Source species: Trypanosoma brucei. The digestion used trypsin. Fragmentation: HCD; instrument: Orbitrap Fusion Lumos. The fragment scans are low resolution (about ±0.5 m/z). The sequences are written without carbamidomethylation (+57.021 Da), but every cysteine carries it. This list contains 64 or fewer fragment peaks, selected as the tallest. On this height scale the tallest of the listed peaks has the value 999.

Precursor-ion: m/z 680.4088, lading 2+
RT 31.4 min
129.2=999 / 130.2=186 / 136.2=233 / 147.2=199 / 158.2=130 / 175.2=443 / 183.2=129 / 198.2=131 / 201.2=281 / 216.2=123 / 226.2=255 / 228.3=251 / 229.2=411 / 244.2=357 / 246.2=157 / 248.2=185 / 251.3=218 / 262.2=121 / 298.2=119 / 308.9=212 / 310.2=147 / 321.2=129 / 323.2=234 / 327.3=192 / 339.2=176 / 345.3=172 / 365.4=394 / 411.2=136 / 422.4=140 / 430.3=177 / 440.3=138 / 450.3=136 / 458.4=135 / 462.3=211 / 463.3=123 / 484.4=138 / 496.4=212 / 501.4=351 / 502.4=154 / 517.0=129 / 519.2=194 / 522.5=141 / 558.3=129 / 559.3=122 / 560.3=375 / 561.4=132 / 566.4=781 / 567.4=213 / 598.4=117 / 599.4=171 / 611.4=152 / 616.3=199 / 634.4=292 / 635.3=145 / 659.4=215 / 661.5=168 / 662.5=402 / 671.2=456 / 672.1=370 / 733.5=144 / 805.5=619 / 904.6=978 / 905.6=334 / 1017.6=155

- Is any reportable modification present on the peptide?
  No, there is none to report.

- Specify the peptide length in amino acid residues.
  It has 12 residues.

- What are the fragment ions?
  * 147.2 = y(1)
* 244.2 = y(2)
* 566.4 = y(5)
* 904.6 = y(8)
* 517.0 = y(9)^2
* 229.2 = b(2)
* 129.2 = y(1)-H2O
* 226.2 = y(2)-H2O
* 201.2 = a(2)
* 671.2 = p-H2O^2
* 567.4 = y(5) iso1
* 905.6 = y(8) iso1

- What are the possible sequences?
  EVVKPLQPPQPK (confidence 99%)